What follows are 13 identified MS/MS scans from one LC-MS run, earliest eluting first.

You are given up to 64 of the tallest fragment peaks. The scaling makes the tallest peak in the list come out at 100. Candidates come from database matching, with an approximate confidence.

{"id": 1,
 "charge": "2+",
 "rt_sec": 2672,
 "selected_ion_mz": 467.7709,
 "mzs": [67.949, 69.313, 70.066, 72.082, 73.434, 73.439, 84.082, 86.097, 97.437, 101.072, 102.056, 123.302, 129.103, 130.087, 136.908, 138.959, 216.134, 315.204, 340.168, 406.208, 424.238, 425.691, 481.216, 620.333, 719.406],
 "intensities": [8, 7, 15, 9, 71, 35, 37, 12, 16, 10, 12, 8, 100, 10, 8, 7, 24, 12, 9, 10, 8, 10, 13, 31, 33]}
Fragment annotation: 406.21 -> y4, 620.33 -> y6 +TL, 719.41 -> y7 +V, 216.13 -> b2 +SK, 315.20 -> b3 +V, 72.08 -> immonium V, 84.08 -> immonium K-NH3, 86.10 -> immonium L/I
Plausible peptides: {"SKVTLGSSR": 0.90}

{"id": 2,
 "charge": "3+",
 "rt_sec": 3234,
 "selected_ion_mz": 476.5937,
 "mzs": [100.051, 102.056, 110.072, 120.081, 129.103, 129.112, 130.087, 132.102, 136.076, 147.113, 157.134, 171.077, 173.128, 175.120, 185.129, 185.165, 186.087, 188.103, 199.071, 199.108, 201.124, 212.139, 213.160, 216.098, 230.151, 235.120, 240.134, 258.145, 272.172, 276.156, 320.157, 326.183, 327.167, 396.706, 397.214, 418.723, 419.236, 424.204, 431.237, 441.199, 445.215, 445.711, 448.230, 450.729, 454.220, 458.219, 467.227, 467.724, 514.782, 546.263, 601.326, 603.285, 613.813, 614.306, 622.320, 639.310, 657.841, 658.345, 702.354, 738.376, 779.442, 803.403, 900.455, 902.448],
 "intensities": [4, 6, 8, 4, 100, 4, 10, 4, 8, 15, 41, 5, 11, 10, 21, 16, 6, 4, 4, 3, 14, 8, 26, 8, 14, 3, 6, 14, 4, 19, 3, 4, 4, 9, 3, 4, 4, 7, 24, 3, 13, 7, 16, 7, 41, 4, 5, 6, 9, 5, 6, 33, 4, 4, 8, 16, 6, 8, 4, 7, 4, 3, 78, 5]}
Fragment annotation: 175.12 -> y1 +R, 431.24 -> y4 +GQA, 546.26 -> y5 +D, 603.29 -> y6 +G, 702.35 -> y7 +V, 803.40 -> y8 +T, 900.46 -> y9 +P, 450.73 -> y9++, 514.78 -> y10++ +K, 622.32 -> y12++ +NT, 657.84 -> y13++ +A, 185.13 -> b2 +LA, 613.81 -> y12-NH3++, 157.13 -> a2, 240.13 -> internal TVG-H2O, 258.15 -> internal TVG, 129.11 -> immonium R, 658.35 -> y13++ isotope
Plausible peptides: {"LANTKPTVGDGQAR": 0.99}

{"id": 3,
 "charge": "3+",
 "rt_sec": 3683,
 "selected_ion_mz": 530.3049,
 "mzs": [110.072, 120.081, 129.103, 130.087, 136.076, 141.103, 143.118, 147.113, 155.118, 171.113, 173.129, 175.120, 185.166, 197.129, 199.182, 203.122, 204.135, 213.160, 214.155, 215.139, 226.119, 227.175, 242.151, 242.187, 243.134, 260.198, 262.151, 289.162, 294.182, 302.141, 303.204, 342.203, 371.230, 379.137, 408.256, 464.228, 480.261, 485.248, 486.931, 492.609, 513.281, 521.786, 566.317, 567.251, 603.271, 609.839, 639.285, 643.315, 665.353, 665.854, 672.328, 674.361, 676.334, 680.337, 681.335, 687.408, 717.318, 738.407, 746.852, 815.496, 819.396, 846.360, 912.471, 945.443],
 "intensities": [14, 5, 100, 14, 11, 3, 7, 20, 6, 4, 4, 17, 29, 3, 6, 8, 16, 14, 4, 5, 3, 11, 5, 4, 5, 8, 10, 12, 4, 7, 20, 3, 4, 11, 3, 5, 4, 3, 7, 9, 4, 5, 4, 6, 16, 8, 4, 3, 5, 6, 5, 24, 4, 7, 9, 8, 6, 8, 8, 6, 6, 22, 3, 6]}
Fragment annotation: 147.11 -> y1 +K, 260.20 -> y2 +L, 687.41 -> y6, 815.50 -> y7 +K, 408.26 -> y7++, 566.32 -> y10++ +NTT, 609.84 -> y11++ +S, 674.36 -> y12++ +E, 738.41 -> y13++ +K, 492.61 -> y13+++, 242.19 -> b2 +LK, 371.23 -> b3 +E, 480.26 -> b9++, 665.35 -> b12++ +ELQ, 129.10 -> y1-H2O, 130.09 -> y1-NH3, 665.85 -> y12-NH3++
Plausible peptides: {"LKESNTTKGELQLK": 0.99}
Apparently also in the isolation window: IVENPEDSR (2+, m/z 529.76): 175.12 -> y1, 213.16 -> b2, 262.15 -> y2, 342.20 -> b3, 603.27 -> y5, 717.32 -> y6, 846.36 -> y7

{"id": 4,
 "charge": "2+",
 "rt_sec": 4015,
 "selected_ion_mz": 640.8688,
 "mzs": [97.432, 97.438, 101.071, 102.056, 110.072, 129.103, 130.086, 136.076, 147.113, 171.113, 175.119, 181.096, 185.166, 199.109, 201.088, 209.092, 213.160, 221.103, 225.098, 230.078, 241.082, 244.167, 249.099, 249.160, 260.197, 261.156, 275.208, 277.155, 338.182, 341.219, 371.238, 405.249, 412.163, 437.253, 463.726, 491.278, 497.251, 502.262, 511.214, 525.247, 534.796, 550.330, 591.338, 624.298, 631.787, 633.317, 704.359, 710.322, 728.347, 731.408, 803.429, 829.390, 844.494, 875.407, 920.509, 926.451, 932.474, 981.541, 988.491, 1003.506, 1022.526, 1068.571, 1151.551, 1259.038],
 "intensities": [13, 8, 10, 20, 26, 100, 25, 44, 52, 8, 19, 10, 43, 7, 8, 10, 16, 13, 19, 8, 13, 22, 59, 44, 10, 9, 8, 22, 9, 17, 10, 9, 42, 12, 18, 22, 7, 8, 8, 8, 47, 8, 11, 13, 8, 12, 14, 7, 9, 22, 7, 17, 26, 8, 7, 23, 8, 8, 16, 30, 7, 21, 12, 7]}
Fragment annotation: 147.11 -> y1 +K, 260.20 -> y2 +L, 731.41 -> y6, 844.49 -> y7 +L, 981.54 -> y8 +H, 491.28 -> y8++, 1068.57 -> y9 +S, 534.80 -> y9++, 591.34 -> y10++ +L, 213.16 -> b2 +VL, 437.25 -> b4 +SH, 550.33 -> b5 +L, 920.51 -> b8 +QQN, 129.10 -> y1-H2O, 130.09 -> y1-NH3, 502.26 -> b9-H2O++, 185.17 -> a2, 338.18 -> internal LSH, 101.07 -> immonium Q, 110.07 -> immonium H
Plausible peptides: {"VLSHLQQNTLK": 0.90}

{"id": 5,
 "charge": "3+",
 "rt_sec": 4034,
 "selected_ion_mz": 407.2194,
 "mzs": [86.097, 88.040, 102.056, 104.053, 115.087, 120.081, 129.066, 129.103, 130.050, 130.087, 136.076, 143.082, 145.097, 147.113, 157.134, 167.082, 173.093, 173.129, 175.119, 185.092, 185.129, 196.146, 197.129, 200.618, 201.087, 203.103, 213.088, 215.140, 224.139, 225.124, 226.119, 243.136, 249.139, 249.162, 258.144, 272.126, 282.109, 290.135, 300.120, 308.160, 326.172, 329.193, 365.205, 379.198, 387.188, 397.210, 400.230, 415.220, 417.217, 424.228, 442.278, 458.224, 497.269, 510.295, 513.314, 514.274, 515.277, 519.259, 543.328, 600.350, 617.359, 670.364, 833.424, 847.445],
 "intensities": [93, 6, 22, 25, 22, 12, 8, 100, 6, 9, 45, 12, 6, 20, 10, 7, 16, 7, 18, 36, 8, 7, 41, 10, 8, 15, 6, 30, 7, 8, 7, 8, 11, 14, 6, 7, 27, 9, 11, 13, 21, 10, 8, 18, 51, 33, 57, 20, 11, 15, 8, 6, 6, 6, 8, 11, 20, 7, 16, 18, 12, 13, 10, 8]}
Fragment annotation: 147.11 -> y1 +K, 617.36 -> y5, 847.45 -> y7 +TE, 424.23 -> y7++, 129.10 -> y1-H2O, 130.09 -> y1-NH3, 415.22 -> y7-H2O++, 224.14 -> b2-H2O, 225.12 -> b2-NH3, 86.10 -> immonium L/I, 88.04 -> immonium D, 102.06 -> immonium E, 104.05 -> immonium M
Plausible peptides: {"QLMTEDLNKK": 0.90}

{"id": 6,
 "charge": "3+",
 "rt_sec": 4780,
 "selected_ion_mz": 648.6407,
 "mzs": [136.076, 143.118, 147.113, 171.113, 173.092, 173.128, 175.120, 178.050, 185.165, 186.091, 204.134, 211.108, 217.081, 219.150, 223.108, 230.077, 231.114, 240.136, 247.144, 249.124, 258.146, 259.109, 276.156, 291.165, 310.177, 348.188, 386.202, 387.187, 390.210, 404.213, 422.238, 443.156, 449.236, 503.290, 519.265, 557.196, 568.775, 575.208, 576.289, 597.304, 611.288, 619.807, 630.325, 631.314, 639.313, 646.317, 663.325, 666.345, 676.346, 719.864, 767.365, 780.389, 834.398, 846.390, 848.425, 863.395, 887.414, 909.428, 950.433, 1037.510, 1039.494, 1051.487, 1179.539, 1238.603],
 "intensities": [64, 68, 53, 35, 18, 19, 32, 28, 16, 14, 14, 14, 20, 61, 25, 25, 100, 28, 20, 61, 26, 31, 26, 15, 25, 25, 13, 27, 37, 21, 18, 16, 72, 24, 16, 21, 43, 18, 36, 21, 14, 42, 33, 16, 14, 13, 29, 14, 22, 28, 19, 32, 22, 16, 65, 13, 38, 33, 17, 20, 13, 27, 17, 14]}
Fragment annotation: 147.11 -> y1 +K, 276.16 -> y2 +E, 404.21 -> y3 +Q, 503.29 -> y4 +V, 666.35 -> y5 +Y, 780.39 -> y6 +N, 909.43 -> y7 +E, 519.27 -> y8++ +K, 576.29 -> y9++ +N, 1238.60 -> y10 +S, 619.81 -> y10++, 676.35 -> y11++ +L, 719.86 -> y12++ +S, 834.40 -> y14++ +DN, 258.15 -> y2-H2O, 386.20 -> y3-H2O, 387.19 -> y3-NH3, 611.29 -> y10-NH3++, 259.11 -> b2-H2O, 575.21 -> b5-H2O, 249.12 -> a2, 136.08 -> immonium Y
Plausible peptides: {"EFDNSLSNKENYVQEK": 0.99}

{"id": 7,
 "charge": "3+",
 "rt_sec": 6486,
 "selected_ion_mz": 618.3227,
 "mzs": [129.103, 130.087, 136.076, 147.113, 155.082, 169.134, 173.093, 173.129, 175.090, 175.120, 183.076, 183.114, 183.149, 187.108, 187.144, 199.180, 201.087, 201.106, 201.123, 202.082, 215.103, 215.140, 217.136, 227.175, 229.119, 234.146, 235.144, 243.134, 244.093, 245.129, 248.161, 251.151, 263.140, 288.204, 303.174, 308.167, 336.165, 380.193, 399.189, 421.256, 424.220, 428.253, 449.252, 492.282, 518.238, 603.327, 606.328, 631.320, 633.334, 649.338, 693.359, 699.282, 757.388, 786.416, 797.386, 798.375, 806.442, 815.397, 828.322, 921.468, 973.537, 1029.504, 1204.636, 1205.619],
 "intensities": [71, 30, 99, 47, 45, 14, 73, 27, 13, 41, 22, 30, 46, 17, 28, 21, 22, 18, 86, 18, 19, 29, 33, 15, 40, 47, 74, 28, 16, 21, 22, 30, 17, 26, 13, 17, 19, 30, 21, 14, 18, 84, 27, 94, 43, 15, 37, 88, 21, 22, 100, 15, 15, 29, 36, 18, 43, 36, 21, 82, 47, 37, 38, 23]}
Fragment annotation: 147.11 -> y1 +K, 248.16 -> y2 +T, 492.28 -> y4 +PF, 606.33 -> y5 +N, 693.36 -> y6 +S, 806.44 -> y7 +L, 921.47 -> y8 +D, 1204.64 -> y11 +PSV, 201.09 -> b2 +EA, 399.19 -> b4 +PT, 649.34 -> b6 +HL, 129.10 -> y1-H2O, 130.09 -> y1-NH3, 183.08 -> b2-H2O, 518.24 -> b5-H2O, 631.32 -> b6-H2O, 815.40 -> b8-H2O, 1029.50 -> b10-H2O, 173.09 -> a2, 336.17 -> internal PTH, 449.25 -> internal PTHL, 633.33 -> internal PTHLPS
Plausible peptides: {"EAPTHLPSVDLSNPFTK": 0.99}

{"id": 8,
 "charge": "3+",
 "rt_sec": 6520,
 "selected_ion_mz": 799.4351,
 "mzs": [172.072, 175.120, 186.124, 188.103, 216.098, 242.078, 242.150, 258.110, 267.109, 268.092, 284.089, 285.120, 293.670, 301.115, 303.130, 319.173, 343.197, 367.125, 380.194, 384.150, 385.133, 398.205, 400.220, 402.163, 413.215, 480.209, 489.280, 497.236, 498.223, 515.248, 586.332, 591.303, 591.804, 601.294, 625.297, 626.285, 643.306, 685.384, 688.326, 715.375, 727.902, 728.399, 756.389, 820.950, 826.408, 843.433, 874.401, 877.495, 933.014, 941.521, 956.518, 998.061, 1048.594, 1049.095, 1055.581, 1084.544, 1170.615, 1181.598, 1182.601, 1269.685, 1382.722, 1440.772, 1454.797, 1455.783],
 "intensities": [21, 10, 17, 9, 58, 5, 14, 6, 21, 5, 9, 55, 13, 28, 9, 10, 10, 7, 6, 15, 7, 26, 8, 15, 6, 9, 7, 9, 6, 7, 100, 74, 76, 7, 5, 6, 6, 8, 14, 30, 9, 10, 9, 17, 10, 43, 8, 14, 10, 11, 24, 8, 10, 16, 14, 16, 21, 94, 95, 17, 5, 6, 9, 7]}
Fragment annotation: 175.12 -> y1 +R, 319.17 -> y3 +SG, 489.28 -> y5 +GL, 586.33 -> y6 +P, 293.67 -> y6++, 715.38 -> y7 +E, 956.52 -> y9 +IQ, 1055.58 -> y10 +V, 1170.62 -> y11 +D, 1269.69 -> y12 +V, 1454.80 -> y14 +GK, 727.90 -> y14++, 820.95 -> y16++ +SV, 877.50 -> y17++ +I, 941.52 -> y18++ +Q, 998.06 -> y19++ +L, 1048.59 -> y20++ +T, 172.07 -> b2 +NG, 301.12 -> b3 +E, 402.16 -> b4 +T, 515.25 -> b5 +L, 643.31 -> b6 +Q, 756.39 -> b7 +I, 1440.77 -> b14, 413.22 -> y8-H2O++, 933.01 -> y18-NH3++, 284.09 -> b3-NH3, 384.15 -> b4-H2O, 385.13 -> b4-NH3, 497.24 -> b5-H2O, 498.22 -> b5-NH3, 625.30 -> b6-H2O, 626.29 -> b6-NH3, 728.40 -> a7, 186.12 -> internal GK, 242.15 -> internal LQ, 258.11 -> internal QE, 343.20 -> internal TLQ, 400.22 -> internal GKVD, 1049.10 -> y20++ isotope
Plausible peptides: {"NGETLQISVGKVDVIQEPGLSGR": 0.99}
Apparently also in the isolation window: NTSLPPLWSPEAER (2+, m/z 798.91): 216.10 -> b2, 303.13 -> b3, 601.29 -> y5, 688.33 -> y6, 1084.54 -> y9, 1181.60 -> y10

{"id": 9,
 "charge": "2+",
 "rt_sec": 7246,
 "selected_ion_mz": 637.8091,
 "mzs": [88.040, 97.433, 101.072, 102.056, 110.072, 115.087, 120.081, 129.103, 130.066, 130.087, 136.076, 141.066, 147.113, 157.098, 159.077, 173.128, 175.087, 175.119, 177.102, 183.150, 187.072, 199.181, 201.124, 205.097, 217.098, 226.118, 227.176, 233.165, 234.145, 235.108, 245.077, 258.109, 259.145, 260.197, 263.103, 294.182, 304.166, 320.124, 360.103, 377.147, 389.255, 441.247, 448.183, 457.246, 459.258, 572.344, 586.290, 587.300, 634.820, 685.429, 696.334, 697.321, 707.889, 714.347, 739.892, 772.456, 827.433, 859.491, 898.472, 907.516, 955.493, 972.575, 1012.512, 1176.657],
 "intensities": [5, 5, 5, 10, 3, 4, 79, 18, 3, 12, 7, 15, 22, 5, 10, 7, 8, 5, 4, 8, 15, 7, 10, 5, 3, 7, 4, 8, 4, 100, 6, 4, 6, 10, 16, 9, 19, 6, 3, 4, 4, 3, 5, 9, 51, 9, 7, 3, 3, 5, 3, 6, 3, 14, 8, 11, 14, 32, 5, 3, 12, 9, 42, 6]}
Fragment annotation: 147.11 -> y1 +K, 294.18 -> y2 +F, 457.25 -> y3 +Y, 586.29 -> y4 +E, 714.35 -> y5 +Q, 827.43 -> y6 +I, 898.47 -> y7 +A, 955.49 -> y8 +G, 1012.51 -> y9 +G, 263.10 -> b2 +DF, 320.12 -> b3 +G, 377.15 -> b4 +G, 448.18 -> b5 +A, 129.10 -> y1-H2O, 130.09 -> y1-NH3, 696.33 -> y5-H2O, 697.32 -> y5-NH3, 88.04 -> a1, 235.11 -> a2, 177.10 -> internal FG-CO, 205.10 -> internal FG, 258.11 -> internal QE, 101.07 -> immonium Q, 102.06 -> immonium E, 120.08 -> immonium F, 136.08 -> immonium Y
Plausible peptides: {"DFGGAIQEYFK": 0.99}

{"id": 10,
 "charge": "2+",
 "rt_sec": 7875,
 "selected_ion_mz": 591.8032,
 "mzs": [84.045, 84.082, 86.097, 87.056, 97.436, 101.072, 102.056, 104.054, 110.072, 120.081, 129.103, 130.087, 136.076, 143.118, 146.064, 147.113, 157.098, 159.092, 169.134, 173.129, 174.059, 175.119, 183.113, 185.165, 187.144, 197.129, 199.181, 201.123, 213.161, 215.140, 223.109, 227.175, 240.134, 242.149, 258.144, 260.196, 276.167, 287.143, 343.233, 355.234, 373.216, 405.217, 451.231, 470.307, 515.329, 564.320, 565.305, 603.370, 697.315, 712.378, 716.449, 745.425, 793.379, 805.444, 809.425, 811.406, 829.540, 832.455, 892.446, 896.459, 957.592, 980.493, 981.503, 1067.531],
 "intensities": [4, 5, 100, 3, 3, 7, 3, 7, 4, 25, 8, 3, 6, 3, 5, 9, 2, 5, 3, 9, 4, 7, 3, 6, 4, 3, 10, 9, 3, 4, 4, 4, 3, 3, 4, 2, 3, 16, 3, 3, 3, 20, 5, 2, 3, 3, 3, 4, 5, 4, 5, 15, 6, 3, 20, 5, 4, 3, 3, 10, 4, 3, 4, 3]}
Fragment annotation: 147.11 -> y1 +K, 260.20 -> y2 +L, 712.38 -> y6, 809.43 -> y7 +P, 405.22 -> y7++, 896.46 -> y8 +S, 174.06 -> b1 +(ac)-M, 287.14 -> b2 +L, 129.10 -> y1-H2O, 130.09 -> y1-NH3, 745.43 -> y7-CH4SO, 373.22 -> y7-CH4SO++, 832.46 -> y8-CH4SO, 146.06 -> a1, 173.13 -> internal LS-CO, 183.11 -> internal LS-H2O, 201.12 -> internal LS, 84.08 -> immonium K-NH3, 86.10 -> immonium L/I, 104.05 -> immonium M, 120.08 -> immonium F
Plausible peptides: {"(ac)-MLSPAM(ox)SFLK": 0.99}

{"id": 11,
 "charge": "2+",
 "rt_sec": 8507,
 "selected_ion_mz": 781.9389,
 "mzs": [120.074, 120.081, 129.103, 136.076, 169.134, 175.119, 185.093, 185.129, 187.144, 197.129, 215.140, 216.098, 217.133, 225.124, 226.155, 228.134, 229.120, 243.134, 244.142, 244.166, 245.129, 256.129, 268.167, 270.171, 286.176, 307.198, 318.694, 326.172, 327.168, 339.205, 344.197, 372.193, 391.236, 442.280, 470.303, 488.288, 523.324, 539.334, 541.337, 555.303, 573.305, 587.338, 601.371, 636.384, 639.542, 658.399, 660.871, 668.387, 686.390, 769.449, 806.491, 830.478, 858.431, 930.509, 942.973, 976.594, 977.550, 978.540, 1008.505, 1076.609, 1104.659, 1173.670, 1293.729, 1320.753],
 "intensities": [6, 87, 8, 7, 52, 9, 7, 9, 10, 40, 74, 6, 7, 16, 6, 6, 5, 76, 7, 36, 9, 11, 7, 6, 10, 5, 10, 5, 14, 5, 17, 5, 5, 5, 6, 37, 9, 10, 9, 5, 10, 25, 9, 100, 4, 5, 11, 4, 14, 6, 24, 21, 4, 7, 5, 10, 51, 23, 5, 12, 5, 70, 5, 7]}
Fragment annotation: 244.17 -> y2 +PK, 391.24 -> y3 +F, 488.29 -> y4 +P, 601.37 -> y5 +L, 830.48 -> y7 +TQ, 977.55 -> y8 +F, 1076.61 -> y9 +V, 1173.67 -> y10 +P, 587.34 -> y10++, 660.87 -> y11++ +F, 243.13 -> b2 +EL, 129.10 -> y1-H2O, 226.16 -> y2-H2O, 225.12 -> b2-H2O, 372.19 -> b3-H2O, 215.14 -> a2, 169.13 -> internal PV-CO, 197.13 -> internal PV, 217.13 -> internal FP-CO, 245.13 -> internal FP, 339.21 -> internal QLP, 344.20 -> internal FPV, 573.31 -> internal PVFTQ, 686.39 -> internal PVFTQL, 120.08 -> immonium F
Plausible peptides: {"ELFPVFTQLPFPK": 0.99}

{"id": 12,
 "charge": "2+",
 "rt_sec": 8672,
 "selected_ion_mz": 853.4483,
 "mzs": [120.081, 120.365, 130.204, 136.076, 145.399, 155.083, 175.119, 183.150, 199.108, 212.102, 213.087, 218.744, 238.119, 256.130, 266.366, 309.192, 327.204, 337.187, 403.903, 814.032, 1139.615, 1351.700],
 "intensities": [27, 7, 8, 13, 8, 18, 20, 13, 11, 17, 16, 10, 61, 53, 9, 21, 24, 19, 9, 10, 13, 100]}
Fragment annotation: 175.12 -> y1 +R, 1139.62 -> y9, 1351.70 -> y11 +PD, 155.08 -> b2 +GP, 256.13 -> b3 +T, 238.12 -> b3-H2O, 337.19 -> b4-H2O, 199.11 -> internal PT, 213.09 -> internal PD, 120.08 -> immonium F
Plausible peptides: {"GPTVPDEDFFSLILR": 0.90}

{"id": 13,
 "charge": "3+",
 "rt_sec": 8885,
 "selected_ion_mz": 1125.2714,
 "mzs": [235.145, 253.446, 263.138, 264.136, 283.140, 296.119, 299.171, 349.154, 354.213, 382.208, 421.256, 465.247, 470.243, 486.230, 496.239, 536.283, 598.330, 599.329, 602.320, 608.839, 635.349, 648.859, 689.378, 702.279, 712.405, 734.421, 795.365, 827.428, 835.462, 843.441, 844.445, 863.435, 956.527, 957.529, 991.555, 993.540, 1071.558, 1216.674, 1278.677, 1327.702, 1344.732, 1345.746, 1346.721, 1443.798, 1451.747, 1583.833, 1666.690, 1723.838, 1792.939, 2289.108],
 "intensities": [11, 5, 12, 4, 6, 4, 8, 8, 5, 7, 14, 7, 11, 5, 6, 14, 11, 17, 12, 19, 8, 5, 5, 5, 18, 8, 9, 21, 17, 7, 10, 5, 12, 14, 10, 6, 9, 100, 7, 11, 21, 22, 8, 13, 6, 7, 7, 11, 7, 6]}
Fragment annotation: 421.26 -> y3 +FVR, 536.28 -> y4 +D, 635.35 -> y5 +V, 734.42 -> y6 +V, 835.46 -> y7 +T, 991.56 -> y9 +GV, 1216.67 -> y11 +PQ, 608.84 -> y11++, 1344.73 -> y12 +Q, 1443.80 -> y13 +V, 470.24 -> b4, 843.44 -> b7 +PYL, 956.53 -> b8 +L, 1071.56 -> b9 +D, 1327.70 -> y12-NH3, 1451.75 -> b13-H2O, 235.15 -> internal YV-CO, 263.14 -> internal YV, 283.14 -> internal PQG, 299.17 -> internal LGQ, 382.21 -> internal PQGV, 602.32 -> internal PYLLD, 712.41 -> internal PQPYLL, 957.53 -> b8 isotope, 1345.75 -> y12 isotope
Plausible peptides: {"MLPQPYLLDPSITLGQYVQPQGVTVVDFVR": 0.90}

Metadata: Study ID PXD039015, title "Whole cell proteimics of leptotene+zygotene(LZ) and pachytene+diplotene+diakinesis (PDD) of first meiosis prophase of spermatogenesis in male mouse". The sample was prepared from Mus musculus. The sample was digested using trypsin. The measurements used Q Exactive Plus as the mass spectrometer and HCD for fragmentation.